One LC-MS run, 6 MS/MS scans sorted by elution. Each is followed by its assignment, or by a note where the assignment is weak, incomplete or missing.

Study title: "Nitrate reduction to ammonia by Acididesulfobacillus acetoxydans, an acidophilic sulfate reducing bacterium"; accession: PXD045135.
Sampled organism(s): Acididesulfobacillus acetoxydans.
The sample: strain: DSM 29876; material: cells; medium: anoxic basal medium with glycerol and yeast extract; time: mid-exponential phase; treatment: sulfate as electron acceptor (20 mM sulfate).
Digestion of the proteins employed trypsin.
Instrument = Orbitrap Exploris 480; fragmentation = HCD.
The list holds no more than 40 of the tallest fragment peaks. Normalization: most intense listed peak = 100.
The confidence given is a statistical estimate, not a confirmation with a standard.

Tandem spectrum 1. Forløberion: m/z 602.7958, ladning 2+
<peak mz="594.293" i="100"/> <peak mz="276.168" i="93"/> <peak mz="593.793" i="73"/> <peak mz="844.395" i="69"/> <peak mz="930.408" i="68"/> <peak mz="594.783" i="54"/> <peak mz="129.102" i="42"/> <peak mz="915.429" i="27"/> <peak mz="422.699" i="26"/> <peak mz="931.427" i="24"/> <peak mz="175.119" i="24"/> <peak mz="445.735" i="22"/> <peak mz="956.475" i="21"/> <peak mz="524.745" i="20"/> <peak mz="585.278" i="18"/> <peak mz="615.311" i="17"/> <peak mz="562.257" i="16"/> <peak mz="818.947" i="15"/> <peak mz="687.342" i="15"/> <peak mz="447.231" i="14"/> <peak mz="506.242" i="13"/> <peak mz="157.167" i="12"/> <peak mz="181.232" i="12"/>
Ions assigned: nothing assigned
Ranking: none found

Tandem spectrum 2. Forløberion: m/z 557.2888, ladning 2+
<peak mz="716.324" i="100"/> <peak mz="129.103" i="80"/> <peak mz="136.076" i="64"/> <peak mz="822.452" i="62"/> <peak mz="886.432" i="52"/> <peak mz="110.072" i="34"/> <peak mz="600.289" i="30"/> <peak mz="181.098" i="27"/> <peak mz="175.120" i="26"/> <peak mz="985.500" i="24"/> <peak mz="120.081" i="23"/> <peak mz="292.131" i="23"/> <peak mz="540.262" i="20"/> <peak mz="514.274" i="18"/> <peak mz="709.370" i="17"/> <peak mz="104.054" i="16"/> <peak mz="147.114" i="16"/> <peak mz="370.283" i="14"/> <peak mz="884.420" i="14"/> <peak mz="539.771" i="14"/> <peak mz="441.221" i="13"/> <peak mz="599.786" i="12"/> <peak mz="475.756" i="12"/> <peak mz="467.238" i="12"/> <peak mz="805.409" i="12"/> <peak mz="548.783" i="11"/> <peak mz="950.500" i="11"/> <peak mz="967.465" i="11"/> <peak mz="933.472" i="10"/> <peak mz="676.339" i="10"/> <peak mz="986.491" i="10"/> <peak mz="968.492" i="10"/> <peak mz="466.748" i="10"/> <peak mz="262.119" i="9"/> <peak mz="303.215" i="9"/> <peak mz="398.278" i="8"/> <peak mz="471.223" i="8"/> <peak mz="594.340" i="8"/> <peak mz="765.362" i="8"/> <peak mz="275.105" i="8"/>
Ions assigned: 129.10 [y(1)-H2O+], 136.08 [immonium Y], 822.45 [y(6)+], 292.13 [b(2)+], 709.37 [y(5)+], 147.11 [y(1)+], 475.76 [y(7)++], 467.24 [y(7)-NH3++], 548.78 [precursor-NH3++], 950.50 [y(7)+], 967.47 [b(7)+], 933.47 [y(7)-NH3+], 676.34 [b(5)+], 466.75 [y(7)-H2O++], 594.34 [y(4)+], 275.11 [b(2)-NH3+]
Ranking: {"YQIDRYQK": "highly likely, 95%"}
Elemental formula: C50H76N14O15
Matched intensity: 41%
Protein match: Uncharacterized protein (DEACI_1095, A0A8S0WEY0)
Position in protein: 36-43
Probable co-eluting peptide: KVGIPEAEDR (2+, m/z 557.30): 175.12 [y(1)+], 398.28 [b(4)+], 716.32 [y(6)+], 886.43 [y(8)+], 985.50 [y(9)+]

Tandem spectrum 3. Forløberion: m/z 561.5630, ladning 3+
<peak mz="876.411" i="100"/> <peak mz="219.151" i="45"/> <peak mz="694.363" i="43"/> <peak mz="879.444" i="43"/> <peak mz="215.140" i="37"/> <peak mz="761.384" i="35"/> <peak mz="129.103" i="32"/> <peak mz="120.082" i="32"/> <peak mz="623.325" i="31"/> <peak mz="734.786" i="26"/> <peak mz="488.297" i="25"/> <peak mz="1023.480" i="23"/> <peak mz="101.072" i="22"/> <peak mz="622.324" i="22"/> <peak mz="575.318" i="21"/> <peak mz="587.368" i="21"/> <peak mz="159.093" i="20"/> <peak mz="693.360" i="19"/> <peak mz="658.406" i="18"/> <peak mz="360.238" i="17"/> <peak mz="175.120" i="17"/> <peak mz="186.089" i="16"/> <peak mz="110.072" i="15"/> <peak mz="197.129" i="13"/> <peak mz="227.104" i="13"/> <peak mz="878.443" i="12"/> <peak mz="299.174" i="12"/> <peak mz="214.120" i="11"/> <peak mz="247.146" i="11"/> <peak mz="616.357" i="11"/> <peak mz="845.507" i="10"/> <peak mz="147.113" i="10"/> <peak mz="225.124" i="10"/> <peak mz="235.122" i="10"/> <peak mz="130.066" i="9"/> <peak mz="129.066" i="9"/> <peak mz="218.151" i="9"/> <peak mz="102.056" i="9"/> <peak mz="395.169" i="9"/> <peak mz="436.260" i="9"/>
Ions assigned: nothing assigned
Ranking: none found

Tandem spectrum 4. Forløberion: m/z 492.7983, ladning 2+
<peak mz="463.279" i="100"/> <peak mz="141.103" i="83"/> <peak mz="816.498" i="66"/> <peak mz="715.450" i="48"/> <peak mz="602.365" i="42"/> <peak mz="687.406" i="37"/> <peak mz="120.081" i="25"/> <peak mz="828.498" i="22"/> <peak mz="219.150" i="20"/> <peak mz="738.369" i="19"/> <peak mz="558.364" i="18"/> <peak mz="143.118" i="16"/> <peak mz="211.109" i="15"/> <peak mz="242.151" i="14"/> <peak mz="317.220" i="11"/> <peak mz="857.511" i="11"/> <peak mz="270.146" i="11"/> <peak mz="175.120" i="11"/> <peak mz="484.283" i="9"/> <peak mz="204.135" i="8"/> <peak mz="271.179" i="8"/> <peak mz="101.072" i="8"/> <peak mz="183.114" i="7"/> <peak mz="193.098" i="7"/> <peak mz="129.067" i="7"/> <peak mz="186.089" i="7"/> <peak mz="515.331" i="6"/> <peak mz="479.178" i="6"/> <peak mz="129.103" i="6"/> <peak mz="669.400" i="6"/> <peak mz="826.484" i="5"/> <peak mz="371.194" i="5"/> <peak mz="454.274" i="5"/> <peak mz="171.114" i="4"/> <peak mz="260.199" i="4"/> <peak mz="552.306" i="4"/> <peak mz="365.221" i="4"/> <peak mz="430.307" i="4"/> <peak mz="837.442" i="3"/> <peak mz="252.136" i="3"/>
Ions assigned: nothing assigned
Ranking: not identified
Several fragments fit a peptide of similar m/z: GAGIEGAIIGK (2+, m/z 493.29): 129.07 [b(2)+], 186.09 [b(3)+], 204.14 [y(2)+], 317.22 [y(3)+], 558.36 [y(6)+], 687.41 [y(7)+], 857.51 [y(9)+]

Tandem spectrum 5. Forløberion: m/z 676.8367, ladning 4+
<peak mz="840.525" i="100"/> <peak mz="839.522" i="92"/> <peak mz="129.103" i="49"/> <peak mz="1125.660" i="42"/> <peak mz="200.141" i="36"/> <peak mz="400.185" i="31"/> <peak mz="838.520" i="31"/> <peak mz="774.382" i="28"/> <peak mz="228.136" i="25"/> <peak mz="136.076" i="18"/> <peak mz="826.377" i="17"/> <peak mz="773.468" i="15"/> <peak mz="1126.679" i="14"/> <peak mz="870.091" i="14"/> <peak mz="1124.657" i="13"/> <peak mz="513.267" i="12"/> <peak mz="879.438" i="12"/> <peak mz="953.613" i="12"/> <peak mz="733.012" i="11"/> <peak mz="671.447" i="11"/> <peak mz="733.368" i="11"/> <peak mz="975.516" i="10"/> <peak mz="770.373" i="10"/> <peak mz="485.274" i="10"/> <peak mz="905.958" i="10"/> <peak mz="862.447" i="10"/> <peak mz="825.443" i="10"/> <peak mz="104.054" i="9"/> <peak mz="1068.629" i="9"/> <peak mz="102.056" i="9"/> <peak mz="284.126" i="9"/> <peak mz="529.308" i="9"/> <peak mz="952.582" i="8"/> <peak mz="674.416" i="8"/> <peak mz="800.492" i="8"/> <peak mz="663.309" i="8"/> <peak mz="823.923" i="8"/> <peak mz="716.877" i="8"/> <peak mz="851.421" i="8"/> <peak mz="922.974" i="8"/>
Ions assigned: nothing assigned
Ranking: none found

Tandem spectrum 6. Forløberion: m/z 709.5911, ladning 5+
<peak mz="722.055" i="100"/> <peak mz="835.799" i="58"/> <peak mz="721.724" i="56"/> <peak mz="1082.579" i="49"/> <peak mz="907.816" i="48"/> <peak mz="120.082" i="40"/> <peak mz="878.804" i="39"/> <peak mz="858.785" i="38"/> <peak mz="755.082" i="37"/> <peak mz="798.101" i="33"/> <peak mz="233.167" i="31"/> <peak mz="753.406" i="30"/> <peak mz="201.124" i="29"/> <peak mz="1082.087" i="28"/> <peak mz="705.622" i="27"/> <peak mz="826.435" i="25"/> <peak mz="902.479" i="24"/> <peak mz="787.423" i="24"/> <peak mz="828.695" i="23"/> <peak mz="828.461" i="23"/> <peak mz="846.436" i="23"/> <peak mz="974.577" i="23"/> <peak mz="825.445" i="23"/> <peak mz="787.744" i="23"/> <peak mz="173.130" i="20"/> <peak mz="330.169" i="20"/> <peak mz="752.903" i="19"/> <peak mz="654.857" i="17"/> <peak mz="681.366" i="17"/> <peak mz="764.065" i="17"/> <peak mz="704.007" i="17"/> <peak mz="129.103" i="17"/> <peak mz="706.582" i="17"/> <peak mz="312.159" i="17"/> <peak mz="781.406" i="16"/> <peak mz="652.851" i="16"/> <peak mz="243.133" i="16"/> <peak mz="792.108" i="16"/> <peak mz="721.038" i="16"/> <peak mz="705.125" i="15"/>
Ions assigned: nothing assigned
Ranking: unassigned